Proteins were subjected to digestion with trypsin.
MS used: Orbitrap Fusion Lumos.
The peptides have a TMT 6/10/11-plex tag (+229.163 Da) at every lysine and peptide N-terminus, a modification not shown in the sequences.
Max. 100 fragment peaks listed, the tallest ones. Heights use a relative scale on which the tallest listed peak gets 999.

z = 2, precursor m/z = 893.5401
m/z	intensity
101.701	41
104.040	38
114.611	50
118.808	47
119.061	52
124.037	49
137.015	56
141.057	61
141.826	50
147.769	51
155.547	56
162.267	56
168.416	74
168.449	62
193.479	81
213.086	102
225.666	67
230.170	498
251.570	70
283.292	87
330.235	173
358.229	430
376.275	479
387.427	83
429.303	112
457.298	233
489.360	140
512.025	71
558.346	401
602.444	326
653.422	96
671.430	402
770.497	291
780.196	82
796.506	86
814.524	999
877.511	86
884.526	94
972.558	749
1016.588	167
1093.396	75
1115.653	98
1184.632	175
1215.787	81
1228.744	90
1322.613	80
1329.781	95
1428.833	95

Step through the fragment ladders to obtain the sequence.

At charge 2+, a precursor m/z of 893.5401 gives a neutral mass of 1785.066 Da.

y series, C-terminal end first, starting from the mass of water plus a proton (19.018):
y1 376.275: +357.257 = K(+229.16)
y2 489.360: +113.085 = L/I
y3 602.444: +113.084 = L/I
y5 814.524: +212.080 = tentatively D + P, order unknown
y7 1016.588: +202.064 = tentatively A + M, or C + V, or D + S, order unknown
y8 1115.653: +99.065 = V
y9 1228.744: +113.091 = L/I
y10 1329.781: +101.037 = T
Subtracting the last y ion from MH+: 456.29 = tentatively A + R, or L/I + N, or Q + V, after taking off the terminal +229.16, order unknown

b series read N-terminus first; origin at a proton (1.007):
b1 358.229: +357.222 = Q with the terminal +229.16
b2 457.298: +99.069 = V
b3 558.346: +101.048 = T
b4 671.430: +113.084 = L/I
b5 770.497: +99.067 = V
b7 972.558: +202.061 = tentatively A + M, or C + V, or D + S, order unknown
b9 1184.632: +212.074 = tentatively D + P, order unknown
MH+ - H2O - last b ion: 583.43 = an unassigned stretch

Together the steps give QVTLV[gap 202.061][gap 212.074]LLK, with each open stretch written as its mass. L stands for leucine or isoleucine, which have the same mass.

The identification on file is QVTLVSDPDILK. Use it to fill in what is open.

Gap 202.061 -> SD (202.059)
Gap 212.074 -> PD (212.080)
Whole peptide: calculated 1785.065 Da, measured 1785.066.

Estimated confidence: confident
Marked peaks: [(376.28, "y1"), (489.36, "y2"), (602.44, "y3"), (814.52, "y5"), (1016.59, "y7"), (1115.65, "y8"), (1228.74, "y9"), (1329.78, "y10"), (358.23, "b1"), (457.30, "b2"), (558.35, "b3"), (671.43, "b4"), (770.50, "b5"), (972.56, "b7"), (1184.63, "b9"), (796.51, "y5-H2O"), (653.42, "b4-H2O"), (330.24, "a1"), (429.30, "a2"), (213.09, "DP internal"), (230.17, "intact tag")]